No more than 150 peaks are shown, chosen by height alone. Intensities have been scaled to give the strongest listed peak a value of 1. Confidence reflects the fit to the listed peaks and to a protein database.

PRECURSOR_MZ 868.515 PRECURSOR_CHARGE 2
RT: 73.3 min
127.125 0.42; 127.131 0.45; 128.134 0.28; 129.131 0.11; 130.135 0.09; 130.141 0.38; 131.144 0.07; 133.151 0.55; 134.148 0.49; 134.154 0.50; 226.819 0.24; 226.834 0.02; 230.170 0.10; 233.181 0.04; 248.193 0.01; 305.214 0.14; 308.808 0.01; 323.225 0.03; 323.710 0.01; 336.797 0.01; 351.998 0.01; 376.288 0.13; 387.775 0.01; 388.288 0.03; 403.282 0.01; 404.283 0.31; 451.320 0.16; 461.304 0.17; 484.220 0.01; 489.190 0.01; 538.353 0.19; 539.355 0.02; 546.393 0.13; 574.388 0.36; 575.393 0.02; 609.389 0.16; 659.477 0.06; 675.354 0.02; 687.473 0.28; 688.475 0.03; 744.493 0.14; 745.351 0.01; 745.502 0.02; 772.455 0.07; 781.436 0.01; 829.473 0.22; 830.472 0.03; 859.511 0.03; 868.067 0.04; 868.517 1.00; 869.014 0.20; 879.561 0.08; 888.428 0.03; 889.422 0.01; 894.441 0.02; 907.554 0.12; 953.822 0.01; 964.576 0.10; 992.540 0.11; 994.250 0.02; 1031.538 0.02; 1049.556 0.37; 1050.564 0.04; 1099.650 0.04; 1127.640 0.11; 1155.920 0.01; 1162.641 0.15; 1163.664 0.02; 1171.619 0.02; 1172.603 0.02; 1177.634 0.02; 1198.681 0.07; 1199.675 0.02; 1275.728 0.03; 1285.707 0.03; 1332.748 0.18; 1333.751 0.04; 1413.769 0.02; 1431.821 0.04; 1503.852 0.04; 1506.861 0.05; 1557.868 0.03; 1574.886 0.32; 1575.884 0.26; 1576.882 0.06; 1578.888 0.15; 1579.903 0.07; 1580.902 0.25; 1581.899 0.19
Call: [TMTpro]-VGLIGYGYASK[TMTpro]
Estimated confidence: high
Alternative assignments: none found
Explained intensity: 79%
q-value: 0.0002
Order taken from the database: none
Ions assigned: 451.320 is y1+; 538.353 is y2+; 609.389 is y3+; 772.455 is y4+; 829.473 is y5+; 992.540 is y6+; 1049.556 is y7+; 1162.641 is y8+; 1275.728 is y9+; 1332.748 is y10+; 404.283 is b1+; 461.304 is b2+; 574.388 is b3+; 687.473 is b4+; 744.493 is b5+; 907.554 is b6+; 964.576 is b7+; 1127.640 is b8+; 1198.681 is b9+; 1285.707 is b10+; 1031.538 is y7-H2O+; 376.288 is a1+; 546.393 is a3+; 659.477 is a4+; 879.561 is a6+; 1099.650 is a8+; 859.511 is p-H2O++; 868.517 is p++; 305.214 is tag ion; 127.125 is reporter ion; 127.131 is reporter ion; 128.134 is reporter ion; 129.131 is reporter ion; 130.135 is reporter ion; 130.141 is reporter ion; 131.144 is reporter ion; 133.151 is reporter ion; 134.148 is reporter ion; 134.154 is reporter ion; 539.355 is y2+ iso1; 575.393 is b3+ iso1; 688.475 is b4+ iso1; 745.502 is b5+ iso1; 830.472 is y5+ iso1; 869.014 is p++ iso1; 1050.564 is y7+ iso1; 1199.675 is b9+ iso1; 1333.751 is y10+ iso1

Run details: The sample was digested using trypsin. Measured on Orbitrap Fusion Lumos.